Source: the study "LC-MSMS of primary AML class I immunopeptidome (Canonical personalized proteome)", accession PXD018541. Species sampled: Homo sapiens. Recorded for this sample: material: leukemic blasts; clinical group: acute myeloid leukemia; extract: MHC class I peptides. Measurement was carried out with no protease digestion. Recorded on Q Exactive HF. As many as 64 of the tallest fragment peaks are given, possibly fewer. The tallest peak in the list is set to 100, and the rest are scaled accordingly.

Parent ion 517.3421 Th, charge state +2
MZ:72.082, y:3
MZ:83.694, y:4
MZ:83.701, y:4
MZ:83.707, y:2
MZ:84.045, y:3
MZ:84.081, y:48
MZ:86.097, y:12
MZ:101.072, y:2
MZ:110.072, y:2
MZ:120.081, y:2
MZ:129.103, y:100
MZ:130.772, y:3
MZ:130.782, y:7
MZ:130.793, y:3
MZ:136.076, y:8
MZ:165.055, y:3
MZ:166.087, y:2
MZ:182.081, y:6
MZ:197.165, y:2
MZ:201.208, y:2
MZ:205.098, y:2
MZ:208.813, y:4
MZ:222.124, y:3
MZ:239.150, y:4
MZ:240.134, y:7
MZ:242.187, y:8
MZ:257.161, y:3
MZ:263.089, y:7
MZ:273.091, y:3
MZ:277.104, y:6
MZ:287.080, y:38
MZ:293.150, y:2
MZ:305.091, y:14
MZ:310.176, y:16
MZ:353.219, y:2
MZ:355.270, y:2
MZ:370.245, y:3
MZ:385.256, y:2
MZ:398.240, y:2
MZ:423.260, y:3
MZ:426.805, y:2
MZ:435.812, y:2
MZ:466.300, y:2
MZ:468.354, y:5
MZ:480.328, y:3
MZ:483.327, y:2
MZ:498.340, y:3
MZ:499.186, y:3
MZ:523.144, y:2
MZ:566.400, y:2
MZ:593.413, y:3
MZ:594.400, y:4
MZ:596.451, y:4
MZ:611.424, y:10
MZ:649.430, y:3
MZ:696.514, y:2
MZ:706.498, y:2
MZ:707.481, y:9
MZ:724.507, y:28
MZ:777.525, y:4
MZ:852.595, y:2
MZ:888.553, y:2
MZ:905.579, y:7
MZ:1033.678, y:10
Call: KQKLILKY
How sure: 99%
Mods: none
Molecular formula: C50H88N12O11
Calculated monoisotopic mass: 1032.6696 Da
Error: +0.1 ppm
Explained intensity: 48%
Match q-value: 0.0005
Source protein: E3 ubiquitin-protein ligase makorin-1 (MKRN1, Q9UHC7)
Taxon: Homo sapiens
Residues the ladder does not order: none
What each peak is:
ion	m/z
immonium K-NH3	84.081
b6	724.507
y2	310.176
immonium L/I	86.097
prec	1033.678
b5	611.424
b6-NH3	707.481
immonium Y	136.076
b2-NH3	240.134
y7	905.579
y1	182.081
int. KLIL	468.354
y6	777.525
b2-H2O	239.150
b5-NH3	594.400
b4-H2O	480.328
b2	257.161
int. QKL	370.245
b5-H2O	593.413
b4	498.340
y3	423.260
y5	649.430
immonium Q-NH3	84.045
immonium Q	101.072
b3	385.256
y2-NH3	293.150
int. QKLI	483.327
b7 2+	426.805
y7-NH3	888.553
int. KLI	355.270
a6	696.514
b6-H2O	706.498
b7	852.595